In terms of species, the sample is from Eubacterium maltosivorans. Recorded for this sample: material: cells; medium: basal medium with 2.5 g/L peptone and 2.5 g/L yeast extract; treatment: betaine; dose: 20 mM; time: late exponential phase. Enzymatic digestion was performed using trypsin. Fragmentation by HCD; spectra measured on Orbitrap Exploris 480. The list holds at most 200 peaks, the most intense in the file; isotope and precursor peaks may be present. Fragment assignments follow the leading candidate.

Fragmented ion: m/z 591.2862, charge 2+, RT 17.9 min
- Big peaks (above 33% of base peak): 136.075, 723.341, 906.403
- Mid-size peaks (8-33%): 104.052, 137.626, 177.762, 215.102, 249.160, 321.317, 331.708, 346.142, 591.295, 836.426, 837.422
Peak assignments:
y6	723.341
y7 +I	836.426
b2 +VD	215.102
b3 +M	346.142
b8	906.403
immonium M	104.052
Putative peptide: VDMITMQSTR 0.90
PTMs: none
Calculated mass: 1180.5580 Da
Bonds covered: 4 of 9
Protein: Phage major capsid protein (CPZ25_007030, A0A4P9C6I5)
Species: Eubacterium maltosivorans
Observed mass: 1180.558 Da
Stretches of unproven order: V1-D2, T5-S8, T9-R10